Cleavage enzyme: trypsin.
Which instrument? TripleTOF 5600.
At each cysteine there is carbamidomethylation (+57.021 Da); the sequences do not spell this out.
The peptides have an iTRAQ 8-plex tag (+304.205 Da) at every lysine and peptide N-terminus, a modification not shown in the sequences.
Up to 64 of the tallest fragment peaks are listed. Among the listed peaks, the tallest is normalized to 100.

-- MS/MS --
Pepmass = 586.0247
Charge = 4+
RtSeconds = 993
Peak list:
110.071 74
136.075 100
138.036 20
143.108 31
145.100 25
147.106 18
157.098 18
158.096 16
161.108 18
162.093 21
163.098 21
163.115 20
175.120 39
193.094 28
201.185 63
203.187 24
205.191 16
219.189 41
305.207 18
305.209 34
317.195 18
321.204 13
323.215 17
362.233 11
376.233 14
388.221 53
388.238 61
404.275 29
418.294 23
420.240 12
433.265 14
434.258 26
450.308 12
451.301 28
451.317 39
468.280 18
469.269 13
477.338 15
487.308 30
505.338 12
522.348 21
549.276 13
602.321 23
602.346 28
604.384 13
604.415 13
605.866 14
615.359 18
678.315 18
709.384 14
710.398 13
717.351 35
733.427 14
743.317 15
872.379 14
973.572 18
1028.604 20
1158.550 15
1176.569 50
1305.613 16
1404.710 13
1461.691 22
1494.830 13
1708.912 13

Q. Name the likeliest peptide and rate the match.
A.
1. EDENRLDEVGYDDVGGVR (near certain)

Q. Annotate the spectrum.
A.
175.12 y1
388.24 y4
487.31 y5
602.32 y6
717.35 y7
434.26 b1
549.28 b2
678.32 b3
1176.57 b7
1305.61 b8
1404.71 b9
1461.69 b10
158.10 y1-NH3
1158.55 b7-H2O
136.08 immonium Y
305.21 cleaved tag

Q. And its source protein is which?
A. Cell division cycle protein 48 (Ahy_A06g028577, A0A445CRD7), residues 208 to 225; it is shared, with other genes numbering 1.

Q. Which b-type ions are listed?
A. b1, b2, b3, b7, b8, b9 and b10.